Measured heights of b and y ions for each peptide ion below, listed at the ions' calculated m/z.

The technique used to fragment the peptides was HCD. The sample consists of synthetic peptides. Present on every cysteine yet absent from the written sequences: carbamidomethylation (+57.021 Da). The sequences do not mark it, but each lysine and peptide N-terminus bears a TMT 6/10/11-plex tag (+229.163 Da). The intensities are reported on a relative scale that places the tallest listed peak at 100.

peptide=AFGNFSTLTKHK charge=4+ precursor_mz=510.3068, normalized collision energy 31
257.171=6 = y2^2
290.869=2 = y3^3
301.207=4 = b1
324.552=4 = y4^3
362.246=8 = y5^3
376.276=16 = y1
395.929=7 = y6^3
424.940=9 = y7^3
435.800=17 = y3^2
448.276=11 = b2
473.962=5 = y8^3
486.324=65 = y4^2
505.297=22 = b3
513.335=26 = y2
542.866=50 = y5^2
593.390=85 = y6^2
619.340=100 = b4
636.906=73 = y7^2
710.440=9 = y8^2
763.443=5 = b10^2
766.409=25 = b5
853.441=10 = b6
954.488=9 = b7

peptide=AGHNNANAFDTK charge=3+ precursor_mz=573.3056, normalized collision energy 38
120.081=9 = immonium F
248.147=21 = b3^2
301.207=2 = b1
305.169=58 = b4^2
358.229=16 = b2
362.190=100 = b5^2
376.276=24 = y1
397.709=51 = b6^2
454.730=40 = b7^2
477.323=66 = y2
490.249=17 = b8^2
495.288=38 = b3
592.350=53 = y3
609.331=8 = b4
723.374=7 = b5
739.419=35 = y4
794.411=3 = b6
810.456=18 = y5
908.454=6 = b7
924.499=13 = y6
979.491=2 = b8
995.536=4 = y7

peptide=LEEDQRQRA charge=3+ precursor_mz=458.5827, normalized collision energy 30
329.691=100 = y5^2
343.254=3 = b1
374.215=2 = y3
387.204=3 = y6^2
451.726=3 = y7^2
472.297=5 = b2
601.339=4 = b3
716.366=39 = b4

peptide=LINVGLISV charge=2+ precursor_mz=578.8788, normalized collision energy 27
118.086=6 = y1
205.118=38 = y2
318.202=5 = y3
456.338=3 = b2
570.381=6 = b3
669.450=7 = b4
726.471=49 = b5
839.555=100 = b6
952.639=32 = b7

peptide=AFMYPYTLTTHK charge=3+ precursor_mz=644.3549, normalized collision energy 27
257.171=51 = y2^2
301.207=6 = b1
307.695=39 = y3^2
358.219=40 = y4^2
376.276=79 = y1
414.761=26 = y5^2
448.276=7 = b2
465.285=23 = y6^2
513.335=100 = y2
579.316=25 = b3
595.343=27 = y8^2
614.382=69 = y3
715.430=63 = y4
742.380=93 = b4
778.394=7 = b11^2
828.514=16 = y5
929.562=11 = y6
1002.496=23 = b6
1092.625=3 = y7
1103.543=19 = b7
1189.678=3 = y8
1216.627=7 = b8

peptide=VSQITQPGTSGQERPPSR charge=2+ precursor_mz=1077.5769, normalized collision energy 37
175.119=24 = y1
329.239=49 = b1
359.204=6 = y3
416.271=25 = b2
456.257=100 = y4
544.329=69 = b3
612.358=22 = y5
634.821=6 = y12^2
657.413=51 = b4
749.374=4 = y14^2
758.461=43 = b5
805.916=4 = y15^2
849.952=12 = b14^2
869.945=4 = y16^2
886.520=71 = b6
913.461=12 = y17^2
926.480=6 = y8
983.572=2 = b7
990.521=16 = b17^2
1013.512=8 = y9
1040.594=4 = b8
1114.560=6 = y10
1141.641=6 = b9
1228.673=2 = b10
1268.634=27 = y12
1396.693=4 = y13
1497.740=6 = y14
1542.796=8 = b13
1698.897=8 = b14
1980.035=2 = b17

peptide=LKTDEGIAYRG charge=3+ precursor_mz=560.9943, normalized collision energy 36
232.140=3 = y2
343.254=11 = b1
350.760=12 = b2^2
395.204=4 = y3
401.284=5 = b3^2
458.797=100 = b4^2
466.241=8 = y4
523.318=21 = b5^2
551.829=51 = b6^2
579.325=3 = y5
608.371=49 = b7^2
636.346=25 = y6
643.890=60 = b8^2
669.864=20 = y10^2
725.421=10 = b9^2
765.389=46 = y7
880.416=5 = y8
981.464=7 = y9
1102.651=2 = b6

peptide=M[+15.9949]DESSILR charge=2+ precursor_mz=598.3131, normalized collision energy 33
175.119=100 = y1
288.203=5 = y2
377.206=6 = b1
401.287=2 = y3
488.319=7 = y4
492.233=14 = b2
575.351=33 = y5
621.275=8 = b3
704.394=54 = y6
708.307=2 = b4
795.339=25 = b5
819.421=35 = y7
908.423=29 = b6
1021.507=12 = b7